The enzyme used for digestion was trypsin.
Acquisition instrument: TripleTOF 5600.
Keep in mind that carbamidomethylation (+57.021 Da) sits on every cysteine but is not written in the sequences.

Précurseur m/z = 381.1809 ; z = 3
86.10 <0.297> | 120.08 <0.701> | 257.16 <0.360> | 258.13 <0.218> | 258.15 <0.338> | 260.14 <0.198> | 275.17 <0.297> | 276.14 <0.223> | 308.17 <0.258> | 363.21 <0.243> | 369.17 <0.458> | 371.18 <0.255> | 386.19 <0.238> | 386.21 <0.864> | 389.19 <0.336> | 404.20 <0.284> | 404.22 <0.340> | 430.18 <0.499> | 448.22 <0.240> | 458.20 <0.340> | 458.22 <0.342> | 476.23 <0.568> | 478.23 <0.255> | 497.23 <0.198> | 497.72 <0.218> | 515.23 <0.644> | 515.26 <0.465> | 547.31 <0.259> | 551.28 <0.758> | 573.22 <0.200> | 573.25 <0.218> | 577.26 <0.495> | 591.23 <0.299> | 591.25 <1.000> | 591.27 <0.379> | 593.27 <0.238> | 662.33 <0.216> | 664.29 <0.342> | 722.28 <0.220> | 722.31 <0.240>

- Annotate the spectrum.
    275.17 y2 +QK
  404.22 y3 +E
  551.28 y4 +F
  276.14 y4²⁺
  260.14 b2 +KM
  389.19 b3 +E
  591.25 b5 +SD
  257.16 y2-H2O
  258.15 y2-NH3
  386.21 y3-H2O
  371.18 b3-H2O
  458.20 b4-H2O
  120.08 imm F

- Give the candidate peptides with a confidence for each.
  KMESDFEQK
Match probability: 0.90